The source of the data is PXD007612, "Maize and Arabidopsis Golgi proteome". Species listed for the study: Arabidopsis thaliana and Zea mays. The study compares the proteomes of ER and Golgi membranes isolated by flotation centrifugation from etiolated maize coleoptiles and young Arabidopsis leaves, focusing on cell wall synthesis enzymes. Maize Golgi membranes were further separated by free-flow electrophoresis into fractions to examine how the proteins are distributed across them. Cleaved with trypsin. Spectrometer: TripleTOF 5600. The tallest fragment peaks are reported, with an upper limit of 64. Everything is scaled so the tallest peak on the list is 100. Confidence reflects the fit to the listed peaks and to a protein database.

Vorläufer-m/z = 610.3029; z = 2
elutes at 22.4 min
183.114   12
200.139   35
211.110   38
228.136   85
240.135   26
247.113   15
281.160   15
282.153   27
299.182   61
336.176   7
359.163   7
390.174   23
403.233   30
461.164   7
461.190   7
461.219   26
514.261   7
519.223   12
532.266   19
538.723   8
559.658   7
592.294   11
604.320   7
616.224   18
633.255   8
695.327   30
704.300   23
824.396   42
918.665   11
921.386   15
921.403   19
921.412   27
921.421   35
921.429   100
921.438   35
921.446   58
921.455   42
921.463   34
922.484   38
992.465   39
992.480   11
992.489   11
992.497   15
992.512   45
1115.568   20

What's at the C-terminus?
K, lysine.

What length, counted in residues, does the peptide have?
Peptide length = 11 residues.

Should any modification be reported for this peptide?
No, none to report.

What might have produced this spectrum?
1. NLAPEYENAAK [99%]

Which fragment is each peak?
y4+: 403.233
y5+: 532.266
y6+: 695.327
y7+: 824.396
y8+: 921.429
y8++: 461.219
y9+: 992.465
b2+: 228.136
b3+: 299.182
y5-H2O+: 514.261
b2-NH3+: 211.110
b3-H2O+: 281.160
b3-NH3+: 282.153
a2+: 200.139
internal PEYEN: 633.255

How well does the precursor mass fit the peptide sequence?
The deviation from the calculated m/z of 610.3013 is +2.6 ppm.